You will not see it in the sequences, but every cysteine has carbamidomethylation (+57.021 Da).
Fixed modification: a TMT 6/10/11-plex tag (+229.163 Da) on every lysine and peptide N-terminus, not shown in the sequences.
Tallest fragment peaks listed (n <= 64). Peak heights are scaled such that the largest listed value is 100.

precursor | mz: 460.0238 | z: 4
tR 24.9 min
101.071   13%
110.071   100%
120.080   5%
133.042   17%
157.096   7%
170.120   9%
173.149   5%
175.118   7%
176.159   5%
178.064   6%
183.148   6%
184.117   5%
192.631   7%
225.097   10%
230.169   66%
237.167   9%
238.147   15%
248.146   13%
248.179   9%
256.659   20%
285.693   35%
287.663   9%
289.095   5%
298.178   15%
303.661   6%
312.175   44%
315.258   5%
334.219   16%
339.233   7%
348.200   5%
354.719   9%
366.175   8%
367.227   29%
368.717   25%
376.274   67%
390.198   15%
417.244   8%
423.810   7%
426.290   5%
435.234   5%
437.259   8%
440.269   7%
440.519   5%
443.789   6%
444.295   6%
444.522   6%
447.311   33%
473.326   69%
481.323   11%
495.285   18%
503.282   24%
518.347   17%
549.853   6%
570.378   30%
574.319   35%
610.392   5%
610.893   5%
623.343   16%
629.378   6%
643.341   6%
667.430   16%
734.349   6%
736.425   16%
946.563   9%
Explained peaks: 101.071 [imm Q], 110.071 [imm H], 184.117 [b1(2+)], 225.097 [int(HS)], 230.169 [intact tag], 237.167 [y2(2+)], 248.146 [b2(2+)], 285.693 [y3(2+)], 303.661 [b3-17(2+)], 312.175 [b3(2+)], 334.219 [y4(2+)], 339.233 [a1], 348.200 [int(PLH)], 367.227 [b1], 368.717 [b4(2+)], 376.274 [y1], 417.244 [b5(2+)], 435.234 [int(PLHS)], 437.259 [y6-18(2+)], 473.326 [y2], 495.285 [b2], 570.378 [y3], 623.343 [b3], 667.430 [y4], 736.425 [b4], 946.563 [b6]
Likeliest peptide: HQQIPLHSPPPK
Match confidence: 99%
Other candidates: none in contention
Precursor mass error: -6.2 ppm
Matched intensity: 63%
Cleavages seen: 10 of 11
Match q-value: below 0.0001
Protein: Polyhomeotic-like protein 3 (Phc3, Q8CHP6)
Location: 305-316
Measured neutral mass: 1836.066 Da
Order not fixed by the main ion series: H7-S8

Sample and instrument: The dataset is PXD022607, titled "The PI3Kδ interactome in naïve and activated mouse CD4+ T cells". The sample was obtained from Mus musculus. Recorded for this sample: material: CD4+ T cell blasts; extract: streptavidin affinity purification; mixed: p110δ-AviTag vs control pull-down, unstimulated vs TCR-stimulated. Protease used: trypsin. The peptide ions were fragmented by HCD; the mass spectrometer was Q Exactive Plus.